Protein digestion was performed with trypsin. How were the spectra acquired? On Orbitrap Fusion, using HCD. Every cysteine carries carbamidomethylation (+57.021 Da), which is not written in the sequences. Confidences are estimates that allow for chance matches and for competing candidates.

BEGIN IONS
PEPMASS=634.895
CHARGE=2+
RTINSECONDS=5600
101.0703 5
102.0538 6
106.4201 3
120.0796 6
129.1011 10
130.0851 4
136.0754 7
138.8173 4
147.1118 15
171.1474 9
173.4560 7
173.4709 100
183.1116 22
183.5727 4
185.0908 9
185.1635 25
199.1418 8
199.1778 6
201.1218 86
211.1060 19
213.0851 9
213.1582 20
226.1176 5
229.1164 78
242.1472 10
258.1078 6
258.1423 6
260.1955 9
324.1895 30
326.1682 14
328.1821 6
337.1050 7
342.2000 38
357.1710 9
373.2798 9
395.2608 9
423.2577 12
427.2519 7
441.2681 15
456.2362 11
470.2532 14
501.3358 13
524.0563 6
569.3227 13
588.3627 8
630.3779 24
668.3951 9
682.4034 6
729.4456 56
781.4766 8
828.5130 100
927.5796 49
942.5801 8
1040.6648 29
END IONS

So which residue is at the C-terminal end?
K (lysine).

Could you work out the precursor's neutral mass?
Mass (neutral) 1267.775 Da, computed as (m/z − 1.00728) × 2.

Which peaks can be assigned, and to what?
mz,ion
828.51,y7
201.12,a2
229.12,b2
729.45,y6
927.58,y8
342.20,b3
324.19,b3-H2O
1040.66,y9
185.16,internal-VL-CO
630.38,y5
213.16,internal-VL
211.11,b2-H2O
441.27,b4
147.11,y1
501.34,y4
423.26,b4-H2O
129.10,y1-H2O
242.15,internal-QL
373.28,y3
171.15,internal-VV-CO
260.20,y2
199.14,internal-VV
427.25,internal-VVVE
102.05,a1
258.11,internal-EQ
328.18,internal-VVE
101.07,immonium Q
130.09,y1-NH3

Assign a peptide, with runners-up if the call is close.
* EVLVVVEQLLK (confidence 99%)

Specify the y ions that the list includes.
y1, y2, y3, y4, y5, y6, y7, y8 and y9.

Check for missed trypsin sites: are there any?
Missed sites: 0.